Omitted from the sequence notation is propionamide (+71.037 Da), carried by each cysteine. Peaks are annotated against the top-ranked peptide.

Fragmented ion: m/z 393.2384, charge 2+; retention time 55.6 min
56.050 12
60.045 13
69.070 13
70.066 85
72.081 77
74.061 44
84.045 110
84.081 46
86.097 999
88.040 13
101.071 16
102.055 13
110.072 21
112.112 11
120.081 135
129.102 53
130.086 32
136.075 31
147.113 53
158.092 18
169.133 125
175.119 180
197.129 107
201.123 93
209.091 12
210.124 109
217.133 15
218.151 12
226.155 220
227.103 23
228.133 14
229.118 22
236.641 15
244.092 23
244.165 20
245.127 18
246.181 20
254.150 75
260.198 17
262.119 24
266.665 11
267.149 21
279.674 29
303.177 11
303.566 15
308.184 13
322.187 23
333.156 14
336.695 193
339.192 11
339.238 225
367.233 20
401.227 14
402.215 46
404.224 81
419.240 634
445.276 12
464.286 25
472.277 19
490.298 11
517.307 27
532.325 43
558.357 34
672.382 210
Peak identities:
ion	m/z
y1 +R	175.119
y2 +F	322.187
y3 +P	419.240
y4 +L	532.325
y4^2+	266.665
y5^2+ +T(-h2o)	308.184
y6 +G	672.382
y6^2+	336.695
b3 +LGT(-h2o)	254.150
b4 +L	367.233
b5 +P	464.286
y1-NH3	158.092
y3-H2O	401.227
y3-NH3	402.215
a3	226.155
a4	339.238
T(-h2o)L-CO internal	169.133
T(-h2o)L internal	197.129
PF-CO internal	217.133
PF internal	245.127
immonium P	70.066
immonium L/I	86.097
immonium F	120.081
First choice: LGT(-h2o)LPFR, probability 90%
Modifications: dehydration on T3; Calculated mass: 784.4596 Da; Precursor mass error: +3.4 ppm; Matched intensity: 73%; Cleavages seen: 6 of 6; Source protein: 4-hydroxy-2-oxoglutarate aldolase, mitochondrial (HOGA1, Q0P5I5); Protein positions: 64-70; Protein's organism: Bos taurus; Precursor neutral mass: 784.462 Da; Order taken from the database: none

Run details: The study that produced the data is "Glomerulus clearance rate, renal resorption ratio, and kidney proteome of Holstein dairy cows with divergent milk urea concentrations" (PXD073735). Organism of origin: Bos taurus. The sample: strain: German Holstein; material: kidney cortex and medulla; medium: total mixed ration, 15% crude protein. Cleavage enzyme: trypsin. The data come from Q Exactive HF.